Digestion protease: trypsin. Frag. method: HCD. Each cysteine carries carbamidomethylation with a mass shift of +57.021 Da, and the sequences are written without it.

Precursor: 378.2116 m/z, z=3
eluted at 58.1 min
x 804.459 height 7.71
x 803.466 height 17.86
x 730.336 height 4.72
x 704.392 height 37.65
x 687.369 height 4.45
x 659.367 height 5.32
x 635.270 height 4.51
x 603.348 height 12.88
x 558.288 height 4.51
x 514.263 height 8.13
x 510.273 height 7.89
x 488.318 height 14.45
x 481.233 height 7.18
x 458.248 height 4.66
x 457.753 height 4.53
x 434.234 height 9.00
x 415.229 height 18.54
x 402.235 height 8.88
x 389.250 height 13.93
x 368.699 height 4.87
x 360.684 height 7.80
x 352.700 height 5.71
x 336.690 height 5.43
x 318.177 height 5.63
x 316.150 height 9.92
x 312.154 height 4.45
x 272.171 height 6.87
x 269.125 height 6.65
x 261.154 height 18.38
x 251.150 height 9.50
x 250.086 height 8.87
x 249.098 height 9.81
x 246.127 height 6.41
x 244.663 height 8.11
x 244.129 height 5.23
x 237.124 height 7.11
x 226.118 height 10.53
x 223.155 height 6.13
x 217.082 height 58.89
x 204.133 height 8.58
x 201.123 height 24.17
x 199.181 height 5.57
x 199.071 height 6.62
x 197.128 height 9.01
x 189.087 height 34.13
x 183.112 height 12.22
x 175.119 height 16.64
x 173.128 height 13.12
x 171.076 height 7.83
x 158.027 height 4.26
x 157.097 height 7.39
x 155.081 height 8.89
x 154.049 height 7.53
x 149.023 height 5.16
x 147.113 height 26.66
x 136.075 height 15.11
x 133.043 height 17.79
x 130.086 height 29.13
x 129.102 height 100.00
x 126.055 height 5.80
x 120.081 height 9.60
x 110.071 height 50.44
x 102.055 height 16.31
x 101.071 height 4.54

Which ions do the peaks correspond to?
147.11  y1
261.15  y2
389.25  y3
488.32  y4
244.66  y4++
603.35  y5
704.39  y6
352.70  y6++
803.47  y7
402.24  y7++
510.27  y9++
201.12  b2
129.10  y1-H2O
130.09  y1-NH3
244.13  y2-NH3
687.37  y6-NH3
457.75  y8-H2O++
183.11  b2-H2O
312.15  b3-H2O
173.13  a2
316.15  internal-SEV
102.06  imm E

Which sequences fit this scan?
{"ISEVTDVKNK": "confident, 99%"}

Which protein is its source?
Tektin-5 (TEKT5, Q96M29), residues 346 to 355.